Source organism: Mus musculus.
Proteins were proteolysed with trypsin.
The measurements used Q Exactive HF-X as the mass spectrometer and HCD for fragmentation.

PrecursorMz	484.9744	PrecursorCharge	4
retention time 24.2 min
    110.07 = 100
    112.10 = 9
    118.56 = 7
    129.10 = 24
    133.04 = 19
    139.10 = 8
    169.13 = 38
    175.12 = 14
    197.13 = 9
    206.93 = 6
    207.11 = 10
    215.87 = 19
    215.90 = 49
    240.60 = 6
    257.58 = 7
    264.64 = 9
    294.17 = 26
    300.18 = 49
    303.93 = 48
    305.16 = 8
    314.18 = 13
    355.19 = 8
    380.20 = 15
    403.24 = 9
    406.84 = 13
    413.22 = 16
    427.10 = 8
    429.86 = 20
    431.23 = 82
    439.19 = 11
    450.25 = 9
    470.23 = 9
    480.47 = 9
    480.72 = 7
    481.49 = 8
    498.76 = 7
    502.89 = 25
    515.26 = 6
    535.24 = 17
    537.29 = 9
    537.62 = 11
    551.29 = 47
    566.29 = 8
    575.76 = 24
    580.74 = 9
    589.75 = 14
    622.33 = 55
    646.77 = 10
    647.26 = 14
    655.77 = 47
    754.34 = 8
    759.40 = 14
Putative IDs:
- RHHPVC[+57.0215]SGSC[+57.0215]HATQFR: 99%
Chemical formula: C79H121N31O23S2 | Theoretical neutral mass: 1935.8693 Da | Bonds covered: 10 of 15 | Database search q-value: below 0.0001 | Observed mass: 1935.868 Da | Stretches of unproven order: R1-H2, S7-C10, Q14-F15
Fragment annotation:
m/z 110.07: imm. H
m/z 133.04: imm. C(cam)
m/z 169.13: int PV-CO
m/z 175.12: y1
m/z 197.13: int PV
m/z 207.11: b3-H2O++
m/z 264.64: b4++
m/z 294.17: b2
m/z 305.16: y2-NH3
m/z 314.18: b5++
m/z 380.20: y6++
m/z 403.24: a3
m/z 413.22: b3-H2O
m/z 431.23: b3
m/z 439.19: b11+++
m/z 450.25: y3
m/z 480.47: p-H2O++++
m/z 480.72: p-NH3++++
m/z 502.89: y13+++
m/z 551.29: y4
m/z 575.76: y10++
m/z 580.74: b10-H2O++
m/z 589.75: b10++
m/z 622.33: y5
m/z 646.77: y11-H2O++
m/z 647.26: y11-NH3++
m/z 655.77: y11++
m/z 759.40: y6